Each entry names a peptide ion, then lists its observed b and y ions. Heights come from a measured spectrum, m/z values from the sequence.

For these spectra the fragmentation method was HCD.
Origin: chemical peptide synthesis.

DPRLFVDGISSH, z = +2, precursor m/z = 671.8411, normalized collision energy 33
156.077	54	y(1)
243.109	15	y(2)
330.141	12	y(3)
500.246	7	y(5)
614.328	100	y(11)(2+)
615.273	2	y(6)
728.409	11	b(6)

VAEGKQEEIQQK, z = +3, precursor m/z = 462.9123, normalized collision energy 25
147.113	3	y(1)
171.113	23	b(2)
275.171	4	y(2)
300.155	1	b(3)
403.230	5	y(3)
515.780	3	y(8)(2+)
516.314	5	y(4)
544.291	23	y(9)(2+)
608.812	71	y(10)(2+)
644.331	100	y(11)(2+)
774.399	4	y(6)
871.416	2	b(8)
902.458	4	y(7)

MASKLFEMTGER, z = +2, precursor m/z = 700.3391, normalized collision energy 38
175.119	29	y(1)
203.085	19	b(2)
290.117	9	b(3)
304.162	2	y(2)
361.183	6	y(3)
418.212	3	b(4)
462.231	11	y(4)
531.296	12	b(5)
555.784	4	y(9)(2+)
593.271	33	y(5)
599.300	3	y(10)(2+)
634.819	2	y(11)(2+)
722.314	34	y(6)
807.407	2	b(7)
869.382	100	y(7)
938.447	3	b(8)
982.466	80	y(8)
1110.561	10	y(9)
1197.593	16	y(10)
1268.630	4	y(11)

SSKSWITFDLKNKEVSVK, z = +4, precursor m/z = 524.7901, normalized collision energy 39
147.113	100	y(1)
175.071	9	b(2)
246.181	17	y(2)
288.642	6	b(5)(2+)
303.166	10	b(3)
333.213	27	y(3)
390.198	16	b(4)
395.708	6	b(7)(2+)
432.282	18	y(4)
466.282	18	y(8)(2+)
522.824	31	y(9)(2+)
561.324	16	y(5)
576.278	36	b(5)
580.338	30	y(10)(2+)
653.872	24	y(11)(2+)
689.419	11	y(6)
704.396	31	y(12)(2+)
803.462	24	y(7)
931.557	14	y(8)
1044.641	6	y(9)
1159.668	6	y(10)

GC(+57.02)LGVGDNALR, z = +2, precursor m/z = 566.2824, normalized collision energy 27
175.119	4	y(1)
218.059	56	b(2)
288.203	2	y(2)
331.143	13	b(3)
359.240	1	y(3)
372.704	3	y(7)(2+)
388.165	12	b(4)
401.214	1	y(8)(2+)
457.756	14	y(9)(2+)
473.283	10	y(4)
487.233	10	b(5)
537.772	3	y(10)(2+)
544.255	1	b(6)
588.310	8	y(5)
645.331	95	y(6)
744.400	23	y(7)
801.421	100	y(8)
914.505	43	y(9)

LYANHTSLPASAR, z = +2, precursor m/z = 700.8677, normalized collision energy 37
175.119	42	y(1)
246.156	4	y(2)
277.155	30	b(2)
333.188	6	y(3)
348.192	6	b(3)
470.254	14	y(9)(2+)
501.278	63	y(5)
562.794	6	y(11)(2+)
599.294	5	b(5)
614.362	21	y(6)
701.394	87	y(7)
802.442	100	y(8)
939.501	28	y(9)
1053.544	18	y(10)
1124.581	16	y(11)

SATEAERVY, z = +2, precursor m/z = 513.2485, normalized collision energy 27
159.076	32	b(2)
182.081	20	y(1)
260.124	17	b(3)
281.150	3	y(2)
373.177	7	b(7)(2+)
383.690	2	y(6)(2+)
389.167	4	b(4)
422.712	2	b(8)(2+)
434.214	43	y(7)(2+)
437.251	9	y(3)
460.204	2	b(5)
469.733	1	y(8)(2+)
566.293	28	y(4)
637.330	100	y(5)
745.348	10	b(7)
766.373	55	y(6)
844.416	17	b(8)
867.421	67	y(7)
938.458	3	y(8)

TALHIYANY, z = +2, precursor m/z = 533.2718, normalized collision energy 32
173.092	16	b(2)
182.081	89	y(1)
296.124	15	y(2)
385.713	5	b(7)(2+)
423.235	92	b(4)
536.319	100	b(5)
699.382	59	b(6)
770.420	59	b(7)
884.462	40	b(8)
893.452	3	y(7)

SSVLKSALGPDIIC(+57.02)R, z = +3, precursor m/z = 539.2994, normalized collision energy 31
175.071	20	b(2)
175.119	15	y(1)
224.620	2	y(3)(2+)
274.140	16	b(3)
281.163	2	y(4)(2+)
335.150	34	y(2)
387.202	89	y(6)(2+)
415.713	17	y(7)(2+)
448.234	93	y(3)
515.319	7	b(5)
561.318	76	y(4)
602.351	6	b(6)
615.337	32	y(11)(2+)
671.879	24	y(12)(2+)
673.388	24	b(7)
676.345	100	y(5)
721.413	14	y(13)(2+)
764.929	4	y(14)(2+)
773.397	56	y(6)
786.472	17	b(8)
830.419	72	y(7)
843.493	22	b(9)
943.503	13	y(8)
1014.540	10	y(9)
1055.573	12	b(11)
1101.572	29	y(10)

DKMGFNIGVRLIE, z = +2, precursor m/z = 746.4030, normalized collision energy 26
148.060	6	y(1)
244.129	41	b(2)
261.145	7	y(2)
374.229	3	y(3)
375.170	33	b(3)
432.191	10	b(4)
530.330	20	y(4)
559.792	10	b(10)(2+)
579.260	15	b(5)
616.334	33	b(11)(2+)
624.842	4	y(11)(2+)
629.398	6	y(5)
672.876	100	b(12)(2+)
686.420	61	y(6)
688.890	49	y(12)(2+)
693.302	8	b(6)
799.504	21	y(7)
806.387	19	b(7)
863.408	2	b(8)
913.547	37	y(8)
962.476	7	b(9)
1060.615	14	y(9)
1117.636	61	y(10)
1231.662	3	b(11)
1248.677	44	y(11)

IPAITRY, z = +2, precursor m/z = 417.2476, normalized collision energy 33
182.081	6	y(1)
211.144	5	b(2)
282.181	4	b(3)
338.182	2	y(2)
360.706	66	y(6)(2+)
439.230	16	y(3)
552.314	53	y(4)
623.351	100	y(5)
720.404	50	y(6)

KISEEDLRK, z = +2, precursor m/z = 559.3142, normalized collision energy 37
147.113	1	y(1)
242.186	8	b(2)
303.214	2	y(2)
329.218	2	b(3)
416.298	46	y(3)
438.725	3	y(7)(2+)
486.261	2	b(8)(2+)
495.267	8	y(8)(2+)
531.325	6	y(4)
660.367	11	y(5)
702.330	8	b(6)
789.410	7	y(6)
876.442	100	y(7)
971.516	3	b(8)
989.526	35	y(8)

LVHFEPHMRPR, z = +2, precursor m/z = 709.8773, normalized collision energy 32
175.119	12	y(1)
213.160	5	b(2)
272.172	22	y(2)
350.219	66	b(3)
397.216	10	y(6)(2+)
497.287	15	b(4)
535.272	10	y(8)(2+)
559.313	6	y(4)
603.801	100	y(9)(2+)
626.330	36	b(5)
653.335	20	y(10)(2+)
793.425	78	y(6)
860.441	5	b(7)
922.468	15	y(7)
991.482	6	b(8)
1069.536	18	y(8)
1147.583	10	b(9)
1206.595	7	y(9)